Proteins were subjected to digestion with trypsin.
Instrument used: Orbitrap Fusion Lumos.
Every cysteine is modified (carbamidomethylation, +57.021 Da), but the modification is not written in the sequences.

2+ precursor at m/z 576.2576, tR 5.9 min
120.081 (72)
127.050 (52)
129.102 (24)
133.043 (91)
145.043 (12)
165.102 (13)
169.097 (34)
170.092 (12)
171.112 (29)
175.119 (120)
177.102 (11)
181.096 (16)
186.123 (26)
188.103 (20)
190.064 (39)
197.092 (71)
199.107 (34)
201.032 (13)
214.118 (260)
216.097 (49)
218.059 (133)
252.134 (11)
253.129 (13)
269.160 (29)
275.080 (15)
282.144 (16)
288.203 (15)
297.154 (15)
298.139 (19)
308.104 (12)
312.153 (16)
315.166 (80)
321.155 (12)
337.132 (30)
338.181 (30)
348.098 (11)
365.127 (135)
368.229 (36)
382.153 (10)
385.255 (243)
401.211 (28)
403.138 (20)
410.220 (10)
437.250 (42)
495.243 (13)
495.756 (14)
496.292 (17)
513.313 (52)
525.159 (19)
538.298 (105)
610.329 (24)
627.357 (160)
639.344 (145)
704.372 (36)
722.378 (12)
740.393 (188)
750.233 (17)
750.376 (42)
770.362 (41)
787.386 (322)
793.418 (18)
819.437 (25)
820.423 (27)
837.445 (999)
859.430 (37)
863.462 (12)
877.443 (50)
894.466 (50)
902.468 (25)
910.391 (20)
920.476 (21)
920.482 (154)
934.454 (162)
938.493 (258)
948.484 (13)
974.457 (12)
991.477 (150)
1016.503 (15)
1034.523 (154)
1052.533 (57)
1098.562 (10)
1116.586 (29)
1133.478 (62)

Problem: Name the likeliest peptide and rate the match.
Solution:
1. CGFCNQPIR	0.99

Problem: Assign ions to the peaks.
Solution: 120.081 = imm. F, 133.043 = a1, 175.119 = y1, 190.064 = a2, 218.059 = b2, 288.203 = y2, 337.132 = a3, 365.127 = b3, 368.229 = y3-NH3, 385.255 = y3, 403.138 = CNQ internal, 496.292 = y4-NH3, 513.313 = y4, 525.159 = b4, 610.329 = y5-NH3, 627.357 = y5, 750.233 = b6-NH3, 770.362 = y6-NH3, 787.386 = y6, 934.454 = y7, 974.457 = y8-NH3, 991.477 = y8